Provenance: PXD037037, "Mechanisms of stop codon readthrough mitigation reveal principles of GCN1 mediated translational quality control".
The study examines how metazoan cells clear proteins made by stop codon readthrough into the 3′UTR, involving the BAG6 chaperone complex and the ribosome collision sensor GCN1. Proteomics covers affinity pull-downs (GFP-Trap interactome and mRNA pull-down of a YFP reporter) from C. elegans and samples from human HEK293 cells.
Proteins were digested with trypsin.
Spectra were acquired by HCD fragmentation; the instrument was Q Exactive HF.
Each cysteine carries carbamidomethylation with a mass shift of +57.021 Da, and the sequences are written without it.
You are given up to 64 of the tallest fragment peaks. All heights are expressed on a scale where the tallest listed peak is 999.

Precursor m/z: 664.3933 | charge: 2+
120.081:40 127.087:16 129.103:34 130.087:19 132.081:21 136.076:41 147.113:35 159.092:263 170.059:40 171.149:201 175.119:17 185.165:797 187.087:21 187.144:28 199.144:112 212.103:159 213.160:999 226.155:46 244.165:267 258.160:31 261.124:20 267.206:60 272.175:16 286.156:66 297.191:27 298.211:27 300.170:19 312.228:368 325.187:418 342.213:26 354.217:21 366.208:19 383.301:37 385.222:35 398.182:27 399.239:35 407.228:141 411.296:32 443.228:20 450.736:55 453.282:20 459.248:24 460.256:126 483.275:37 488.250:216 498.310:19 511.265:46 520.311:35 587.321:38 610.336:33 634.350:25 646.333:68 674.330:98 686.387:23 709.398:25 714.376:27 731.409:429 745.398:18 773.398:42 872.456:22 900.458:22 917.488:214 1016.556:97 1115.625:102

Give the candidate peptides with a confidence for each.
LVVVWPNLYPK, probability 99%

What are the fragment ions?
[(213.160, "b2"), (185.165, "a2"), (731.409, "y6"), (325.187, "internal PNL"), (312.228, "b3"), (244.165, "y2"), (159.092, "immonium W"), (488.250, "internal PNLY"), (917.488, "y7"), (171.149, "internal VV-CO"), (212.103, "internal PN"), (407.228, "y3"), (199.144, "internal VV"), (1115.625, "y9"), (1016.556, "y8"), (286.156, "internal VW"), (450.736, "y7-NH3^2"), (511.265, "internal WPNL"), (226.155, "y2-H2O"), (136.076, "immonium Y"), (383.301, "a4"), (520.311, "y4"), (147.113, "y1"), (385.222, "internal VVW"), (129.103, "y1-H2O"), (411.296, "b4"), (258.160, "internal VW-CO"), (714.376, "y6-NH3"), (298.211, "internal VVV"), (398.182, "internal WPN"), (634.350, "y5"), (459.248, "y7^2"), (900.458, "y7-NH3"), (261.124, "internal YP"), (366.208, "y6^2"), (130.087, "y1-NH3")]

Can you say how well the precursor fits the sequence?
The error is +1.5 ppm relative to the theoretical m/z of 664.3923.

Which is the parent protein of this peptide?
Ribonuclease T2 protein rnst-2 (rnst-2, O61887, Caenorhabditis elegans), residues 94 to 104.

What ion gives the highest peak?
The peak at m/z 213.160 belongs to b2, i.e. the first 2 residues (LV), charge 1+.